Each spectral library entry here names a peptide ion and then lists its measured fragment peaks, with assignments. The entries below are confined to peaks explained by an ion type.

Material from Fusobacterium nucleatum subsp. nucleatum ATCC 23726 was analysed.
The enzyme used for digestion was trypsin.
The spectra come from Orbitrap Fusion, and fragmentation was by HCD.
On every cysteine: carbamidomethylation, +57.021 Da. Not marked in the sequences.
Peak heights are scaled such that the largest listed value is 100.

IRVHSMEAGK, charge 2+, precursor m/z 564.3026
110.071 11 immonium H
129.102 100 y1-H2O
130.086 42 y1-NH3
147.113 73 y1
186.124 17 y2-H2O
187.108 11 y2-NH3
204.134 60 y2
253.166 16 b2-NH3
275.172 49 y3
288.174 10 b5-H2O²⁺
297.180 20 b5²⁺
353.695 9 b6-H2O²⁺
427.222 34 b7²⁺
506.320 22 b4
593.353 13 b5
696.400 13 a6
724.393 17 b6
825.443 28 a7
836.411 11 b7-NH3
853.437 63 b7
896.478 23 a8
924.476 13 b8
953.497 11 a9
981.491 25 b9
Match confidence: confident, 99%

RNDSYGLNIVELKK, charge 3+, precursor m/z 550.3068
136.076 29 immonium Y
147.113 13 y1
275.209 13 y2
327.204 5 internal NIV
342.204 10 internal IVE
371.231 4 internal ELK
386.180 17 b3
388.293 14 y3
455.201 6 b4-H2O
456.247 6 internal NIVE
473.212 34 b4
499.325 8 y4-H2O
517.336 14 y4
608.280 8 a5
616.405 33 y5
636.276 12 b5
665.302 13 a6
693.297 100 b6
729.489 11 y6
778.387 22 a7
806.382 25 b7
826.507 6 y7-NH3
843.532 14 y7
892.430 7 a8
903.399 4 b8-NH3
920.424 38 b8
Match confidence: confident, 99%